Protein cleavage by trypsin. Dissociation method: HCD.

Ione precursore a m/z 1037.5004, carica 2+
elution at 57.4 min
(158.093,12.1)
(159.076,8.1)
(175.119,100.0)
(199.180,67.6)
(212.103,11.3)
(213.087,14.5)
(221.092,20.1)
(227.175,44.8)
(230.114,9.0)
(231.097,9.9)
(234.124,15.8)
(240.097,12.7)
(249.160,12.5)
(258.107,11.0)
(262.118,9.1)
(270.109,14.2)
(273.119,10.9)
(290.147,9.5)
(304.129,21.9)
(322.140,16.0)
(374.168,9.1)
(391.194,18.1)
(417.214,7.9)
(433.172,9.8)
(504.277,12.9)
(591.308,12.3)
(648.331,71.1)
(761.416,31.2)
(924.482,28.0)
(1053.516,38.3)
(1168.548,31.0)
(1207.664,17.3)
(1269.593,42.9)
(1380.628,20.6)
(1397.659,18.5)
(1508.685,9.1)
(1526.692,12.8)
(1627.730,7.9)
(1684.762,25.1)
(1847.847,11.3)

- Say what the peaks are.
  158.093 (y(1)-NH3) | 159.076 (int(GT)) | 175.119 (y(1)) | 199.180 (a(2)) | 212.103 (int(QT-H2O)) | 213.087 (int(TE-H2O)) | 221.092 (int(YG)) | 227.175 (b(2)) | 230.114 (int(QT)) | 231.097 (int(TE)) | 240.097 (int(EQ-H2O)) | 258.107 (int(EQ)) | 273.119 (y(2)-NH3) | 290.147 (y(2)) | 304.129 (int(YGT-H2O)) | 322.140 (int(YGT)) | 374.168 (y(3)-NH3) | 391.194 (y(3)) | 504.277 (y(4)) | 591.308 (y(5)) | 648.331 (y(6)) | 761.416 (y(7)) | 924.482 (y(8)) | 1053.516 (y(9)) | 1168.548 (y(10)) | 1269.593 (y(11)) | 1380.628 (y(12)-NH3) | 1397.659 (y(12)) | 1508.685 (y(13)-H2O) | 1526.692 (y(13)) | 1627.730 (y(14)) | 1684.762 (y(15)) | 1847.847 (y(16))

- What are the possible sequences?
  LLYGTEQTDEYIGSLTDR
ID confidence: confident

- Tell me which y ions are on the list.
  y1, y2, y3, y4, y5, y6, y7, y8, y9, y10, y11, y12, y13, y14, y15 and y16.

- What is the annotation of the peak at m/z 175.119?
  The ion observed at m/z 175.119 is y(1). It represents the last residue (R), charge 1+.

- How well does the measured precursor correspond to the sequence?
  With a calculated m/z of 1037.5024, the error comes to -1.9 ppm.

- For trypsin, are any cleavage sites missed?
  Missed cleavages: none.